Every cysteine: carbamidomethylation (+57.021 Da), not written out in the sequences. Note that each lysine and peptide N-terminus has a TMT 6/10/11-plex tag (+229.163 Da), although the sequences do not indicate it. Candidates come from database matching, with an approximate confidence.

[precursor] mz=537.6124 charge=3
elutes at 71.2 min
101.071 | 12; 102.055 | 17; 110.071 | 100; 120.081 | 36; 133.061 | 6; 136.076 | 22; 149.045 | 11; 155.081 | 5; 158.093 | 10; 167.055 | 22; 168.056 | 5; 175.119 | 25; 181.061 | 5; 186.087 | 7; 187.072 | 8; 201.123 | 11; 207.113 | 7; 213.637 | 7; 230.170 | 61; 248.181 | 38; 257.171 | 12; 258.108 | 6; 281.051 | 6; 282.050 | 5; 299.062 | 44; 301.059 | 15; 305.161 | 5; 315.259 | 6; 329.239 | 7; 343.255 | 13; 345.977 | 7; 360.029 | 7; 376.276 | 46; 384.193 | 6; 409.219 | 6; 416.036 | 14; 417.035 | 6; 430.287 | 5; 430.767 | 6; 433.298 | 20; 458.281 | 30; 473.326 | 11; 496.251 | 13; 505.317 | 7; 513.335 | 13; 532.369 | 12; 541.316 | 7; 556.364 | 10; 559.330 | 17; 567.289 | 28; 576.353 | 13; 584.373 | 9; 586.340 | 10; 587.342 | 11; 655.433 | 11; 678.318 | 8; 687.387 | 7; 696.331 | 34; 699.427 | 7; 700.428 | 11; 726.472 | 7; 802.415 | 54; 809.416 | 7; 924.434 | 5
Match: IDTQDIEASSFR
Posterior probability: 0.99
Mods: only the fixed ones; Formula: C66[13C]4H112N17[15N]O25; Mass error: +0.2 ppm; Matched intensity: 41%; Backbone bonds with an ion: 10 of 11; Observed mass: 1609.815 Da
Fragment assignments: Imm-Q at 101.071 | Imm-E at 102.055 | Imm-F at 120.081 | y1-NH3 at 158.093 | y1 at 175.119 | intact tag at 230.170 | y2-NH3 at 305.161 | a1 at 315.259 | b1 at 343.255 | y3 at 409.219 | a2 at 430.287 | b2 at 458.281 | y4 at 496.251 | b3-H2O at 541.316 | b3 at 559.330 | y5 at 567.289 | y6-H2O at 678.318 | b4 at 687.387 | y6 at 696.331 | b5 at 802.415 | y7 at 809.416 | y8 at 924.434

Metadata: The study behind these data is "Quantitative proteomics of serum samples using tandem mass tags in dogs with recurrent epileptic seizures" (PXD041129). Sample source (organism): Canis lupus. Sample conditions: material: serum. Proteins were subjected to digestion with trypsin. Recorded on Q Exactive.